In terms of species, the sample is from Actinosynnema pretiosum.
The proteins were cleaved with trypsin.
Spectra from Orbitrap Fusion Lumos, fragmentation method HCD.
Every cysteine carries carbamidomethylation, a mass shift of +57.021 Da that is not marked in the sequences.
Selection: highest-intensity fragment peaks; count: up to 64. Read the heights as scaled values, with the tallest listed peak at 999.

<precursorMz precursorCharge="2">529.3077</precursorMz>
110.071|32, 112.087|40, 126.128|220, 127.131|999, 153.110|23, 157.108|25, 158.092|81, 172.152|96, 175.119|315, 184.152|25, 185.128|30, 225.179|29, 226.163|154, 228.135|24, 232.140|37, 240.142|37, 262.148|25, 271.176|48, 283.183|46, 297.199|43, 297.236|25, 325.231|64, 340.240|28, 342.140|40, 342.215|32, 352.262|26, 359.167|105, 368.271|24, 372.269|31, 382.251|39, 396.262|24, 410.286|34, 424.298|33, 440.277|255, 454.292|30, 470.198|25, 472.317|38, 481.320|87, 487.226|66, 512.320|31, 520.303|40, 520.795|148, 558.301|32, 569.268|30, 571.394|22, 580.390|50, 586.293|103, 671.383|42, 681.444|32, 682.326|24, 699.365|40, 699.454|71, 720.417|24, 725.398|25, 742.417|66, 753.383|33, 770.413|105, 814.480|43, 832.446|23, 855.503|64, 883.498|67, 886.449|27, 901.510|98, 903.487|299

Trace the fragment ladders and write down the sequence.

The precursor, m/z 529.3077 with charge state 2+, has neutral mass 1056.601 Da.

Series: y; read from: C-terminus; start: water plus a proton (19.018):
y1 175.119: +156.101 = R
y(n) 472.317: +297.198 = a gap that this step does not resolve
y(n) 571.394: +99.077 = V
y(n) 699.454: +128.060 = Q
y(n) 814.480: +115.026 = D
y(n) 901.510: +87.030 = S
Interval from the last y ion to the full peptide (MH+): 156.10 = R

b ladder from the N-terminus, baseline proton = 1.007:
b(n) 359.167: +358.160 = a gap that this step does not resolve
b(n) 487.226: +128.059 = Q
b(n) 586.293: +99.067 = V
b(n) 770.413: +184.120 = perhaps A + L/I (order unknown)
b(n) 883.498: +113.085 = L/I
Remaining mass between the last b ion and MH+ - H2O: 156.10 = R

Combined: RSDQV(184.120 Da)LR. These steps give only the mass of each gap. Any L could be I.

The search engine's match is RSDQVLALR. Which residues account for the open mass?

LA weighs 184.121, for the gap of 184.120.
Whole peptide: calculated 1056.604 Da, measured 1056.601.

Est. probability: 0.99
What each peak is:
* 112.087 = R-17 immonium
* 157.108 = y_1-18
* 158.092 = y_1-17
* 175.119 = y_1
* 271.176 = y_2-17
* 342.140 = b_3-17
* 342.215 = y_3-17
* 359.167 = b_3
* 470.198 = b_4-17
* 472.317 = y_4
* 487.226 = b_4
* 520.303 = prec-18^2
* 520.795 = prec-17^2
* 558.301 = a_5
* 569.268 = b_5-17
* 571.394 = y_5
* 586.293 = b_5
* 699.454 = y_6
* 742.417 = a_7
* 753.383 = b_7-17
* 770.413 = b_7
* 814.480 = y_7
* 855.503 = a_8
* 883.498 = b_8
* 901.510 = y_8